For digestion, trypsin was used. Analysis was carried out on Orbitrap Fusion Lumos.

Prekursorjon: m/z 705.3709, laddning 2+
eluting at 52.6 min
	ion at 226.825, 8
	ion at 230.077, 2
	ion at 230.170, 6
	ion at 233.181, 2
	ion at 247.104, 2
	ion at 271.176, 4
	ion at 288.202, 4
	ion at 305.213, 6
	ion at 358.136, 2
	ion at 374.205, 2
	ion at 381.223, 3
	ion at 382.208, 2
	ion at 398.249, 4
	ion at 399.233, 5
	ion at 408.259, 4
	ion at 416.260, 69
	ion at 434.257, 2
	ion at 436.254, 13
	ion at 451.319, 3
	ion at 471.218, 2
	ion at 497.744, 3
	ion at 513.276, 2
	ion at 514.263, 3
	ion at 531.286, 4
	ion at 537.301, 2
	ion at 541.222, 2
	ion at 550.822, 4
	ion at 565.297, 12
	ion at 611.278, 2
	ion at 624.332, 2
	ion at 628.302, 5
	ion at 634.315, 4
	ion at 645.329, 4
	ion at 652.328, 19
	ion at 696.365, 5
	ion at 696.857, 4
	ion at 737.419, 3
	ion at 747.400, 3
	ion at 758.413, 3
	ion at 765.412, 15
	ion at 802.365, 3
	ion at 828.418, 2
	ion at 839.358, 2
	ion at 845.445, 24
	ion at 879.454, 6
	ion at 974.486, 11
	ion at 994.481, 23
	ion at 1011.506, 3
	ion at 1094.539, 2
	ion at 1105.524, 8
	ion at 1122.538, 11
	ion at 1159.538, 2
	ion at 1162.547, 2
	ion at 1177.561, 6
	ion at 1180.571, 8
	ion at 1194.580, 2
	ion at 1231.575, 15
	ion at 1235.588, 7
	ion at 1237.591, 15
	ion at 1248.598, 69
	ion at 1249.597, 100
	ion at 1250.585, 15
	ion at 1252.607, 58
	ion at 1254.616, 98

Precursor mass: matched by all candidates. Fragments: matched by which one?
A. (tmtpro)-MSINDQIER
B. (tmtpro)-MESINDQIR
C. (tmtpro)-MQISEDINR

Pick B, (tmtpro)-MESINDQIR. b and y ions with a match: 2 for A, 14 for B and 2 for C.

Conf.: firm
Explained peaks: y(2) at 288.20, y(3) at 416.26, y(4) at 531.29, y(5) at 645.33, y(6) at 758.41, y(7) at 845.45, y(8) at 974.49, b(1) at 436.25, b(2) at 565.30, b(3) at 652.33, b(4) at 765.41, b(5) at 879.45, b(6) at 994.48, b(7) at 1122.54, y(2)-NH3 at 271.18, y(3)-H2O at 398.25, y(3)-NH3 at 399.23, y(4)-H2O at 513.28, y(4)-NH3 at 514.26, y(5)-NH3 at 628.30, y(7)-NH3 at 828.42, b(3)-H2O at 634.32, b(4)-H2O at 747.40, a(1) at 408.26, a(2) at 537.30, a(3) at 624.33, a(4) at 737.42, a(7) at 1094.54, parent-H2O++ at 696.37, parent-NH3++ at 696.86, internal NDQ at 358.14, internal INDQ at 471.22, cleaved tag at 305.21